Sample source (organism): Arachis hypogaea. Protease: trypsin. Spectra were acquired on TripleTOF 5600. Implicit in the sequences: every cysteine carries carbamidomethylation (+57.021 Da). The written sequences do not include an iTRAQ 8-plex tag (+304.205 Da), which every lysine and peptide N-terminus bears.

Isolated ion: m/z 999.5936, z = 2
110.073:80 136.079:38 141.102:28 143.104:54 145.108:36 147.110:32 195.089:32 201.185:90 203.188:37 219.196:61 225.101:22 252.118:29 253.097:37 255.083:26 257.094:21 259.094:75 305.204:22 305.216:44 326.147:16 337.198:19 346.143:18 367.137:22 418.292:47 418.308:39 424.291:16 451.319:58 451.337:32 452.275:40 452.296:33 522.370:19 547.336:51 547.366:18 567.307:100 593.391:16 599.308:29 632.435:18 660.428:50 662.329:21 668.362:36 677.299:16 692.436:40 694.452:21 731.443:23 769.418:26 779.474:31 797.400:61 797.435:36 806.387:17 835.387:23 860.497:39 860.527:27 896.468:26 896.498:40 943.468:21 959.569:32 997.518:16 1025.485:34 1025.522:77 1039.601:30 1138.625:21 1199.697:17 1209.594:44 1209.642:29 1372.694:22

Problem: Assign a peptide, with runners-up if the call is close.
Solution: IELAEVFLSPSGK
Conf.: 99%

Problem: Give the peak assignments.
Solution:
451.319 y1
692.436 y4
1039.601 y7
418.292 b1
547.336 b2
660.428 b3
860.497 b5
959.569 b6
632.435 a3

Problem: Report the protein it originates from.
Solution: Proteasome alpha-type subunits domain-containing protein (Ahy_B02g061349, A0A445AKS9), residues 291 to 303.